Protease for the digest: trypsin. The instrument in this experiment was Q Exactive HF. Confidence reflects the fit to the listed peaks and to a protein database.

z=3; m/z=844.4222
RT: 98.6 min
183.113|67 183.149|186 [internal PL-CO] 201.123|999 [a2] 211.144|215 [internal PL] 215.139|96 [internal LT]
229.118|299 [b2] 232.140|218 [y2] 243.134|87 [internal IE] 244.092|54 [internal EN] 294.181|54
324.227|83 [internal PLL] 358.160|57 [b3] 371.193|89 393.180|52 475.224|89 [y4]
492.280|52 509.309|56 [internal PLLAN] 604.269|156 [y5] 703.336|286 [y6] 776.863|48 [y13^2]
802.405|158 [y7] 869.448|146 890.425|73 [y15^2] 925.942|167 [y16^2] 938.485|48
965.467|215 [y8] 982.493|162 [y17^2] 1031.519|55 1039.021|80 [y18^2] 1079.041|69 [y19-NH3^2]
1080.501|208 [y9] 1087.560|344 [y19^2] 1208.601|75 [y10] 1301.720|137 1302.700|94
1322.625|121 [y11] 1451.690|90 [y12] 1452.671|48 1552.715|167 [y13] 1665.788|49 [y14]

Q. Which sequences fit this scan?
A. DIEPLLANLTENKDYVVEQDGR
How sure: 0.99

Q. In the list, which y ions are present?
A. y2, y4, y5, y6, y7, y8, y9, y10, y11, y12, y13, y14, y15, y16, y17, y18 and y19.